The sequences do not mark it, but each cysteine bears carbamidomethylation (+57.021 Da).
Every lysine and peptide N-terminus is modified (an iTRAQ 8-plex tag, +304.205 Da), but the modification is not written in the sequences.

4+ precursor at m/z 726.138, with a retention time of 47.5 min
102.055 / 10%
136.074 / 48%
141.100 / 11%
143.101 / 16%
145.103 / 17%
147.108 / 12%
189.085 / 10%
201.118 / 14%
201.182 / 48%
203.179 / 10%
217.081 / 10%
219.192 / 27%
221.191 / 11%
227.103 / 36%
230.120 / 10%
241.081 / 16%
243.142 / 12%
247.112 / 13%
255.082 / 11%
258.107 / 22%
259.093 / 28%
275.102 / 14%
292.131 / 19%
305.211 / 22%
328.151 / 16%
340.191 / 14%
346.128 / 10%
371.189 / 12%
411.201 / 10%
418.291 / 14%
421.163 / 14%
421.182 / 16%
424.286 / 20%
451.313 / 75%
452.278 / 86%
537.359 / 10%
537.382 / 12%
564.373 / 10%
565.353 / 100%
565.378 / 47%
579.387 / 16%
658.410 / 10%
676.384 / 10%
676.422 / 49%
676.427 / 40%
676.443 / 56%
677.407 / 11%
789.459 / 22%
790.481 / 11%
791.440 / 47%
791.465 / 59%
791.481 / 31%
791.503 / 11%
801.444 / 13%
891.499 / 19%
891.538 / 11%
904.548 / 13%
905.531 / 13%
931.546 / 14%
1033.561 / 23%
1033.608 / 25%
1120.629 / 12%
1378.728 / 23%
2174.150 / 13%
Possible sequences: {"FLPELESEEYQELVTNPQK": "99%"}
Elemental formula: C117[13C]14H205N29[15N]2O42
Explained intensity: 36%
Assignments:
mz,ion
102.06,imm(E)
136.07,imm(Y)
340.19,internal LPE
346.13,internal ESE
424.29,a1
451.31,y1
452.28,b1
537.38,a2
565.38,b2
579.39,y2
676.43,y3
790.48,y4
791.47,b4
891.54,y5
904.55,b5
1033.61,b6
1120.63,b7
1378.73,b9

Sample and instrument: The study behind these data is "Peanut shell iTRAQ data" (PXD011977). Sample source (organism): Arachis hypogaea. The sample: run type: fraction series; material: shell; extract: high-pH reversed-phase peptide fraction; itraq channels: mixed treatment conditions. Proteins were cut into peptides with trypsin. What were the spectra measured on? TripleTOF 5600.